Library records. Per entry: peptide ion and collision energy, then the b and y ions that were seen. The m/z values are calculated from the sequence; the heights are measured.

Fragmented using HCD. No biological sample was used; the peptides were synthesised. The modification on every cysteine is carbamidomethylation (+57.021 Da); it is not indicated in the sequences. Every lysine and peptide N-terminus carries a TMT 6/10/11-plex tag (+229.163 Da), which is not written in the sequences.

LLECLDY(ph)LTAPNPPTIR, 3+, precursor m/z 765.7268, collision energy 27
(175.119, 4) [y(1)]
(292.182, 12) [y(5) 2+]
(343.254, 2) [b(1)]
(397.730, 50) [y(7) 2+]
(433.248, 8) [y(8) 2+]
(456.338, 4) [b(2)]
(486.303, 3) [y(4)]
(583.356, 34) [y(5)]
(585.381, 9) [b(3)]
(697.399, 6) [y(6)]
(745.412, 10) [b(4)]
(794.452, 100) [y(7)]
(858.496, 23) [b(5)]
(865.489, 20) [y(8)]
(966.537, 20) [y(9)]
(973.523, 28) [b(6)]
(1079.621, 2) [y(10)]
(1216.552, 19) [b(7)]
(1329.636, 6) [b(8)]
(1430.684, 3) [b(9)]
(1501.721, 9) [b(10)]

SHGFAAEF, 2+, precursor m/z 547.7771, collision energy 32
(166.086, 11) [y(1)]
(295.129, 2) [y(2)]
(317.202, 2) [b(1)]
(329.679, 50) [b(4) 2+]
(365.198, 100) [b(5) 2+]
(400.716, 31) [b(6) 2+]
(454.261, 8) [b(2)]
(465.238, 14) [b(7) 2+]
(511.283, 20) [b(3)]
(658.351, 21) [b(4)]
(729.388, 27) [b(5)]
(800.425, 22) [b(6)]
(929.468, 8) [b(7)]

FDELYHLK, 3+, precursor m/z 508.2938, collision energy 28
(313.713, 73) [y(3) 2+]
(376.276, 62) [y(1)]
(395.245, 14) [y(4) 2+]
(451.787, 9) [y(5) 2+]
(489.360, 100) [y(2)]
(492.266, 15) [b(2)]
(516.308, 15) [y(6) 2+]
(517.761, 62) [b(6) 2+]
(573.821, 1) [y(7) 2+]
(574.303, 13) [b(7) 2+]
(621.308, 24) [b(3)]
(626.419, 27) [y(3)]
(734.392, 40) [b(4)]
(789.482, 3) [y(4)]
(897.456, 53) [b(5)]
(1034.514, 1) [b(6)]

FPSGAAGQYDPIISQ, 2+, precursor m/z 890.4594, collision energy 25
(147.076, 30) [y(1)]
(234.108, 77) [y(2)]
(347.193, 28) [y(3)]
(377.239, 17) [b(1)]
(557.329, 34) [y(5)]
(561.323, 4) [b(3)]
(618.345, 3) [b(4)]
(672.356, 5) [y(6)]
(689.382, 19) [b(5)]
(760.419, 22) [b(6)]
(817.441, 9) [b(7)]
(835.420, 1) [y(7)]
(945.499, 23) [b(8)]
(1108.562, 25) [b(9)]
(1223.589, 100) [b(10)]
(1320.642, 2) [b(11)]
(1403.680, 1) [y(14)]
(1433.726, 36) [b(12)]
(1546.810, 22) [b(13)]
(1633.842, 2) [b(14)]

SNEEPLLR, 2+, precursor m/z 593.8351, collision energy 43
(175.119, 100) [y(1)]
(288.203, 10) [y(2)]
(317.202, 16) [b(1)]
(401.287, 2) [y(3)]
(431.245, 24) [b(2)]
(498.340, 69) [y(4)]
(560.288, 57) [b(3)]
(627.382, 11) [y(5)]
(689.330, 75) [b(4)]
(756.425, 3) [y(6)]
(786.383, 14) [b(5)]
(870.468, 3) [y(7)]
(899.467, 11) [b(6)]

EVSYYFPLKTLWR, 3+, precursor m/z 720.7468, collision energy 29
(175.119, 65) [y(1)]
(359.213, 50) [b(1)]
(361.198, 10) [y(2)]
(458.281, 25) [b(2)]
(466.798, 7) [y(5) 2+]
(474.282, 7) [y(3)]
(545.313, 27) [b(3)]
(571.866, 98) [y(7) 2+]
(575.330, 14) [y(4)]
(645.400, 35) [y(8) 2+]
(708.377, 73) [b(4)]
(726.932, 13) [y(9) 2+]
(793.455, 43) [b(9) 2+]
(808.464, 21) [y(10) 2+]
(843.979, 32) [b(10) 2+]
(851.980, 59) [y(11) 2+]
(871.440, 100) [b(5)]
(900.521, 69) [b(11) 2+]
(901.514, 83) [y(12) 2+]
(932.588, 11) [y(5)]
(993.561, 75) [b(12) 2+]
(1018.508, 60) [b(6)]
(1045.672, 10) [y(6)]
(1142.725, 85) [y(7)]
(1289.793, 14) [y(8)]
(1452.856, 11) [y(9)]

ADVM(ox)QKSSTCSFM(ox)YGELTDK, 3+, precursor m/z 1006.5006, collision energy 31
(301.207, 13) [b(1)]
(376.276, 100) [y(1)]
(416.234, 37) [b(2)]
(491.303, 11) [y(2)]
(515.303, 10) [b(3)]
(574.331, 8) [b(6) 2+]
(592.350, 28) [y(3)]
(662.338, 8) [b(4)]
(705.434, 27) [y(4)]
(711.887, 10) [b(9) 2+]
(791.902, 15) [b(10) 2+]
(834.477, 22) [y(5)]
(835.418, 16) [b(11) 2+]
(848.892, 8) [y(12) 2+]
(891.498, 49) [y(6)]
(908.952, 31) [b(12) 2+]
(982.470, 27) [b(13) 2+]
(1054.562, 40) [y(7)]
(1064.002, 15) [b(14) 2+]
(1114.553, 10) [y(15) 2+]
(1157.034, 13) [b(16) 2+]
(1201.597, 16) [y(8)]
(1301.634, 10) [y(18) 2+]
(1321.613, 34) [b(19) 2+]

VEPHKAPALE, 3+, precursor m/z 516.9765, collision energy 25
(148.060, 4) [y(1)]
(261.145, 8) [y(2)]
(329.239, 2) [b(1)]
(346.700, 9) [b(4) 2+]
(429.234, 32) [y(4)]
(458.281, 63) [b(2)]
(497.798, 2) [y(7) 2+]
(500.271, 13) [y(5)]
(525.329, 47) [b(5) 2+]
(546.324, 100) [y(8) 2+]
(555.334, 2) [b(3)]
(560.848, 94) [b(6) 2+]
(644.893, 9) [b(8) 2+]
(701.435, 10) [b(9) 2+]
(857.529, 5) [y(6)]